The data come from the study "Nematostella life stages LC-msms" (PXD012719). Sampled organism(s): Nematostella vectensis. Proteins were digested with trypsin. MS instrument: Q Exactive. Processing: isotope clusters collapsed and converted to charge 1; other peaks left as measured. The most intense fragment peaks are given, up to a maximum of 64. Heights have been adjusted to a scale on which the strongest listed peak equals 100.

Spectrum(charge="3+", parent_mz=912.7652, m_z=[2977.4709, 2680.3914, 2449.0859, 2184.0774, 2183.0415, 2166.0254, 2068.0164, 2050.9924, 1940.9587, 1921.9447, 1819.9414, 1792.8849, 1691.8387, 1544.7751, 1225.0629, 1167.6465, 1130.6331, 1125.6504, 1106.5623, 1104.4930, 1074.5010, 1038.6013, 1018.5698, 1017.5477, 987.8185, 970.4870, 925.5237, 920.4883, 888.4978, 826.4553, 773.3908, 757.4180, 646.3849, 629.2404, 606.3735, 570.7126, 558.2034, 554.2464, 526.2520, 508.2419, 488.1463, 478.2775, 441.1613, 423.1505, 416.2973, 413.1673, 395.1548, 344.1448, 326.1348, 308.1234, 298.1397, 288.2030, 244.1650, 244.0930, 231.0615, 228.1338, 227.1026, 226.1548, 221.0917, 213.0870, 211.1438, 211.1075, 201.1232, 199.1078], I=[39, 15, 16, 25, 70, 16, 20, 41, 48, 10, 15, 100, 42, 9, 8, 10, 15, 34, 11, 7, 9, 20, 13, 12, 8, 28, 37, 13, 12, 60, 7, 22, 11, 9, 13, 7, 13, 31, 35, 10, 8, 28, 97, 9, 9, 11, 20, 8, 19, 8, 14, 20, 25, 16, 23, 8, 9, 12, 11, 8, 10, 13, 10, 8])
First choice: (-17.03)-QVDDIDQFTFDDFEIVGYKPHPK (prob. 0.99)
Modified residues: cyclisation to pyroglutamate on the N-terminus; Elemental formula: C127H178N28O40; Monoisotopic mass: 2735.2755 Da; Precursor error: -0.6 ppm; Share of listed intensity explained: 63%; Bond coverage: 16 of 22; From protein: Thymidylate synthase (NEMVEDRAFT_v1g227987, A7RH38); Residues: 277-299; Order not fixed by the main ion series: Q1-V2, D11-F13, G17-Y18, P20-H21, P22-K23
Peak assignments: 244.1650 y2 | 478.2775 y4 | 606.3735 y5 | 826.4553 y7 | 925.5237 y8 | 1038.6013 y9 | 1167.6465 y10 | 1544.7751 y13 | 1691.8387 y14 | 1792.8849 y15 | 970.4870 y16++ | 2068.0164 y17 | 2183.0415 y18 | 211.1075 b2 | 326.1348 b3 | 441.1613 b4 | 554.2464 b5 | 226.1548 y2-H2O | 1921.9447 y16-H2O | 2050.9924 y17-NH3 | 2166.0254 y18-NH3 | 308.1234 b3-H2O | 423.1505 b4-H2O | 298.1397 a3 | 413.1673 a4 | 526.2520 a5 | 221.0917 GY internal | 231.0615 DD internal | 244.0930 DQ internal | 344.1448 DDI internal